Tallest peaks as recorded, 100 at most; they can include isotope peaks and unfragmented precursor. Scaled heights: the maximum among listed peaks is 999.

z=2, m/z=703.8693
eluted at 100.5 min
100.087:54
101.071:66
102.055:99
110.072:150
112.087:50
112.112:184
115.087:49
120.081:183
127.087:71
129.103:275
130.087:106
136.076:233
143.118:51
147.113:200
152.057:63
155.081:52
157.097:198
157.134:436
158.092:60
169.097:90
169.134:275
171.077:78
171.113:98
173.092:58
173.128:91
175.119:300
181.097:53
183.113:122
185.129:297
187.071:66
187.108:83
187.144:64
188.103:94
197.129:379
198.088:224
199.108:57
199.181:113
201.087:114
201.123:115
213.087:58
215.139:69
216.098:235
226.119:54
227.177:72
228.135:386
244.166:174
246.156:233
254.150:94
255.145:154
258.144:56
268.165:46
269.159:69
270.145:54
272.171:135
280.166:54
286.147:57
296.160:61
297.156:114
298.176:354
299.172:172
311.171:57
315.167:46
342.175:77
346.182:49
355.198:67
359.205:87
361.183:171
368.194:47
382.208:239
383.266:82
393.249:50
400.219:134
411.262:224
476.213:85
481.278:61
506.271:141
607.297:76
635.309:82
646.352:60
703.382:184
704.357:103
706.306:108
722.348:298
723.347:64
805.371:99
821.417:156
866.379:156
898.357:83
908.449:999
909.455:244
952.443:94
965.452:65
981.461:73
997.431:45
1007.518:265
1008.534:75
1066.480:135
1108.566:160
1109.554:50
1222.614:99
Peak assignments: y1 175.119 | y2 272.171 | y3 359.205 | y4 506.271 | y6 722.348 | y7 821.417 | y8 908.449 | y9 1007.518 | y10 1108.566 | y11 1222.614 | b2 185.129 | b3 299.172 | b4 400.219 | y1-NH3 158.092 | y2-NH3 255.145 | y3-NH3 342.175 | b4-H2O 382.208 | b5-H2O 481.278 | a2 157.134 | internal-NTV-H2O 297.156 | internal-NTV 315.167 | immonium E 102.055 | immonium R-NH3 112.087 | immonium F 120.081 | y6 isotope 723.347 | y8 isotope 909.455
Suggested sequence: ALNTVSVSEFSPR
Certainty: 99%
Precursor error: +2.8 ppm | Share of listed intensity explained: 38% | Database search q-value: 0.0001 | Protein: Complex I-B14.7 (nduf-11, Q17512) | Residues whose order the peaks leave open: A1-L2, S8-E9

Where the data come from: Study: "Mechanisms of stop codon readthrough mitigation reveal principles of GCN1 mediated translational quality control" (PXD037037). Species in the dataset: Caenorhabditis elegans and Homo sapiens. Digestion protease: trypsin. The instrument in this experiment was Q Exactive HF; ions were fragmented by HCD.